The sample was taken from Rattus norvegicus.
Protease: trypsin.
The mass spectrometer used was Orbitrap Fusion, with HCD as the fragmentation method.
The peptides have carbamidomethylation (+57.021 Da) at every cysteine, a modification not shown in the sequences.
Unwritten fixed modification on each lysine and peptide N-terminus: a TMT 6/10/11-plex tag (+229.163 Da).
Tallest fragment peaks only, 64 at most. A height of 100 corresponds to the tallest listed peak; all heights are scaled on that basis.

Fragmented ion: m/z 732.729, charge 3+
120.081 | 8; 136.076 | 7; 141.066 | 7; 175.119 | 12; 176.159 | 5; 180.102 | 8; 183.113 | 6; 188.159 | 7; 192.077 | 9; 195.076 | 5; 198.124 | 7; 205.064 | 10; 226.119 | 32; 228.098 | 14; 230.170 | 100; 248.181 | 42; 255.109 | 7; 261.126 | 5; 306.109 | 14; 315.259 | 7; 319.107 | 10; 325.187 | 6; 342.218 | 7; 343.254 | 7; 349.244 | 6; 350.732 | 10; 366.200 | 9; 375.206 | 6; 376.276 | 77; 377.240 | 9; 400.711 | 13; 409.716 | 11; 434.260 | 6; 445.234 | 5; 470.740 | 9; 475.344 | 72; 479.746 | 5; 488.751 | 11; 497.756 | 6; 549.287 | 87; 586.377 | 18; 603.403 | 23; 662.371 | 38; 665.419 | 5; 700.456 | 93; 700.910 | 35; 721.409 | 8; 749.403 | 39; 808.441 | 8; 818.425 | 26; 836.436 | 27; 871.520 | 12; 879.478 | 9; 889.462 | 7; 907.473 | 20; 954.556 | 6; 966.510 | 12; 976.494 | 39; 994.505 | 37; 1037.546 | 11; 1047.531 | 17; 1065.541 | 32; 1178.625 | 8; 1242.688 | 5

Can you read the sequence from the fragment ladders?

Since the precursor at m/z 732.729 has charge 3+, its neutral mass is 2195.165 Da.

Reading the y ions from the C-terminus, with water plus a proton (19.018) as the start:
y1 376.276: +357.258 = K(+229.16)
y2 475.344: +99.068 = V
y3 603.403: +128.059 = Q
y4 700.456: +97.053 = P
y6 871.520: +171.064 = a gap (could be G + N, in either order)
Mass difference, last y ion to MH+: 1324.65 = a stretch of undetermined residues

b series, read from the N-terminus, beginning at a proton (1.007):
b1 377.240: +376.233 = F with the terminal +229.16
b2 434.260: +57.020 = G
b3 549.287: +115.027 = D
b4 662.371: +113.084 = L/I
b5 749.403: +87.032 = S
b6 836.436: +87.033 = S
b7 907.473: +71.037 = A
b8 994.505: +87.032 = S
b9 1065.541: +71.036 = A
b10 1178.625: +113.084 = L/I

Between the cleavages of b 1178.625 and y 871.520, by the precursor mass: 147.03 = M(+15.99)

So far the sequence reads FGDLSSASALM[Oxidation][gap 171.064]PQVK, with masses in place of the unread parts. Mass does not tell L from I, so L stands for either.

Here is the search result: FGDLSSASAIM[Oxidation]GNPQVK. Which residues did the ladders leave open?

GN weighs 171.064, for the gap of 171.064.
Calculated mass 2195.166 Da; observed 2195.165 Da.

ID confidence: 0.99
Ion assignments: 230.170 is tag ion, 700.456 is y4+, 549.287 is b3+, 376.276 is y1+, 475.344 is y2+, 749.403 is b5+, 976.494 is b8-H2O+, 662.371 is b4+, 994.505 is b8+, 1065.541 is b9+, 226.119 is int(PQ), 836.436 is b6+, 818.425 is b6-H2O+, 603.403 is y3+, 907.473 is b7+, 586.377 is y3-NH3+, 1047.531 is b9-H2O+, 966.510 is a8+, 871.520 is y6+, 1037.546 is a9+, 350.732 is y4++, 205.064 is int(M[Oxidation]G), 319.107 is int(M[Oxidation]GN), 879.478 is a7+, 377.240 is b1+, 1178.625 is b10+, 120.081 is F immonium, 721.409 is a5+, 808.441 is a6+, 198.124 is int(PQ-CO), 889.462 is b7-H2O+, 342.218 is y4-NH3++, 954.556 is y7-CH4SO+, 434.260 is b2+, 325.187 is int(PQV), 349.244 is a1+, 261.126 is int(IM[Oxidation])